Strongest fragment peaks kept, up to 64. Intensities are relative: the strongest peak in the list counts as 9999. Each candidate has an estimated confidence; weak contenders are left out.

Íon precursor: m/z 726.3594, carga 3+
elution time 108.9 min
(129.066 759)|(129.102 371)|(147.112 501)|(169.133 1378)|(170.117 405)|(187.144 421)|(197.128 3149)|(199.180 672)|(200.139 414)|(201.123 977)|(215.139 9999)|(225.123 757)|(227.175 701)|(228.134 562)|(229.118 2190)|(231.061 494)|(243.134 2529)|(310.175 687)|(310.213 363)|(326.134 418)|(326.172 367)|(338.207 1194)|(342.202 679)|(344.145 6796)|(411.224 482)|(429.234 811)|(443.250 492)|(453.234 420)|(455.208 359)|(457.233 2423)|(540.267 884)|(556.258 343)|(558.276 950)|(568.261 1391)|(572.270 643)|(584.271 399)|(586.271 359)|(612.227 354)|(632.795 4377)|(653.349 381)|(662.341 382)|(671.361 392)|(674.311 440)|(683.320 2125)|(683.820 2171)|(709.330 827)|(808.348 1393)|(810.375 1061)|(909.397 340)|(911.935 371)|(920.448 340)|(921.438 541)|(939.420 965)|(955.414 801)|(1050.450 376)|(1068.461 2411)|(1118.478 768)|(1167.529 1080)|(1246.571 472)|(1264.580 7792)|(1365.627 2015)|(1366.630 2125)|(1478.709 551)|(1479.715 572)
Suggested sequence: EILDDLLTPVEETHDFYK (confidence 0.99)
Modifications: none
Molecular formula: C99H149N21O34
Calculated monoisotopic mass: 2176.0576 Da
Explained intensity: 83%
Cleavages seen: 13 of 17
Peak identities:
* 215.139 = a2
* 1264.580 = y10
* 344.145 = internal LDD
* 632.795 = y10^2
* 197.128 = internal PV
* 243.134 = b2
* 1068.461 = y8
* 229.118 = internal LD
* 683.820 = y11^2 M+1
* 683.320 = y11^2
* 1366.630 = y11 M+1
* 1365.627 = y11
* 568.261 = b5-18
* 169.133 = internal PV-28
* 338.207 = b3-18
* 1167.529 = y9
* 810.375 = y6
* 201.123 = internal LD-28
* 939.420 = y7
* 558.276 = a5
* 709.330 = y5
* 225.123 = b2-18
* 227.175 = internal IL
* 310.175 = y2
* 342.202 = internal ILD
* 199.180 = internal IL-28
* 572.270 = y4
* 1479.715 = y12 M+1
* 1478.709 = y12
* 147.112 = y1
* 231.061 = internal DD
* 443.250 = internal DLLT
* 1246.571 = y10-18
* 674.311 = y11-18^2
* 453.234 = b4-18
* 584.271 = y9^2
* 1050.450 = y8-18
* 129.102 = y1-18
* 326.172 = internal PVE
* 586.271 = b5
* 556.258 = internal PVEET

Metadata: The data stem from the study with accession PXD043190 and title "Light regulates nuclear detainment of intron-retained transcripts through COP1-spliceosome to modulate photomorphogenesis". Sample source (organism): Arabidopsis thaliana. Sample conditions: genotype: DCS3 overexpression (HA tag); treatment: immunoprecipitation bait DCS3 (HA tag). Digestion was done with trypsin. Peptides were fragmented with HCD and the spectra were recorded on Orbitrap Fusion.